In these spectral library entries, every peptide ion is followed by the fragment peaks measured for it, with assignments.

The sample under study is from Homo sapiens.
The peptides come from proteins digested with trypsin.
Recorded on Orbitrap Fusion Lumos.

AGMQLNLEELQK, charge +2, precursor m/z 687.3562
120.080:0.35
129.101:0.54 <y1-H2O>
130.085:0.23 <y1-NH3>
133.042:0.09
136.075:0.68
141.101:0.16
147.112:0.41 <y1>
159.090:0.10
169.096:0.15
169.132:0.72
175.118:0.11
178.191:0.10
181.096:0.09
197.127:0.59
201.122:0.08
214.154:0.09
215.083:0.09
228.132:0.12
229.118:0.08
237.122:0.18
240.133:0.08
242.148:0.22
243.107:0.11
249.122:0.11
252.133:0.15
257.159:0.14 <y2-H2O>
258.143:0.19 <y2-NH3>
260.105:0.54 <b3>
262.139:0.21
270.143:0.14
275.170:0.23 <y2>
276.170:0.10
277.129:0.22
290.079:0.13
317.127:0.14 <int GMQ>
330.129:0.20
339.164:0.13
344.196:0.21
353.180:0.09
354.139:0.24
372.176:0.10 <int LEE>
375.223:0.19
381.223:0.11
388.163:0.22 <b4>
388.255:0.24 <y3>
390.201:0.16
391.199:0.14
453.143:0.10
456.226:0.12
458.224:0.11
461.239:0.11
486.218:0.18 <int NLEE>
489.208:0.10
490.250:0.26
501.244:0.13 <b5>
517.202:0.20
517.297:0.34 <y4>
518.191:0.22
548.803:0.17 <y9-H2O^2>
574.226:0.10
588.821:0.28
599.302:0.12
603.333:0.19
605.291:0.21
638.353:0.09
640.311:0.08
646.339:0.43 <y5>
671.344:0.19
678.355:0.10 <p-H2O^2>
732.377:0.30
736.332:0.47
743.371:0.09
759.422:0.40 <y6>
799.438:0.12
842.481:0.25
843.485:0.34
856.434:0.18 <y7-NH3>
868.425:0.08
873.466:1.00 <y7>
892.406:0.55
904.423:0.10
912.513:0.11
969.522:0.10 <y8-NH3>
986.549:0.89 <y8>
1005.471:0.10
1028.561:0.17
1029.564:0.50
1048.526:0.08
1055.470:0.31
1096.549:0.14
1097.579:0.34 <y9-NH3>
1114.607:0.28 <y9>
1156.515:0.24
1159.611:0.12
1175.623:0.12
1176.634:0.95
1227.556:0.12
1275.698:0.15
1306.593:0.08
1324.587:0.09
Chance of being right: 0.99

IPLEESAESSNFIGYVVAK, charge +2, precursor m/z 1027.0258
175.120:0.17
178.217:0.29
183.149:0.99 <a2>
207.112:0.22
211.144:0.85 <b2>
218.149:0.56 <y2>
235.107:0.19
317.218:0.51 <y3>
324.225:0.26 <b3>
340.186:0.61 <int PLE>
348.192:0.27
389.453:0.16
416.288:0.31 <y4>
419.229:0.21 <int GYVV>
453.273:0.46 <b4>
469.229:0.51 <int PLEE>
508.268:0.25
582.315:0.30 <b5>
624.546:0.19
636.373:0.71 <y6>
653.301:0.25
675.831:0.22
749.452:0.24 <y7>
780.330:0.19
821.404:0.29
869.420:0.38 <b8>
940.401:0.22
999.002:0.22
1069.458:0.31
1097.591:0.27 <y10>
1140.486:0.33 <b11-NH3>
1184.634:0.44 <y11>
1185.623:0.41
1304.617:0.41 <b12>
1313.670:0.41 <y12>
1350.629:0.52
1384.703:0.34 <y13>
1407.645:1.00
1471.741:0.30 <y14>
1518.690:0.22
1535.706:0.22
1600.789:0.31 <y15>
1636.766:0.28
1730.816:0.31
Chance of being right: 0.99

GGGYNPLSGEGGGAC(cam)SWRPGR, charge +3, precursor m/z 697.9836
159.077:0.05
159.090:0.04 <imm(W)>
172.070:0.05 <b3>
175.118:0.25 <y1>
183.149:0.14
187.072:0.06
199.180:0.20
199.307:0.05
201.123:0.20
211.144:0.08
229.119:0.06
233.191:0.05
249.160:0.06
270.108:0.05
282.120:0.11
302.099:0.05
307.140:0.13 <a4>
313.980:0.04
326.178:0.07
329.191:0.10 <y3>
335.135:0.06 <b4>
347.167:0.12
351.204:0.05
395.202:0.06
404.156:0.11
407.141:0.05
410.166:0.12
439.255:0.09
475.035:0.05
523.268:0.05
539.207:0.08
580.774:0.13 <y11^2>
625.350:0.07
645.288:0.05 <y12^2>
673.805:0.26 <y13^2>
688.345:0.56
688.880:0.14
690.343:0.07
708.805:0.08 <y14-NH3^2>
717.321:0.42 <y14^2>
772.427:0.07
773.862:0.20 <y15^2>
777.397:0.07
813.373:0.06 <y16-H2O^2>
813.886:0.10 <y16-NH3^2>
819.386:0.20
822.388:1.00 <y16^2>
879.412:0.19 <y17^2>
948.429:0.14
989.513:0.09
999.552:0.10
1000.574:0.08
1036.489:0.10
1050.476:0.08
1071.500:0.11
1106.493:0.15
1112.638:0.10
1165.535:0.08
1169.480:0.09
Chance of being right: 0.99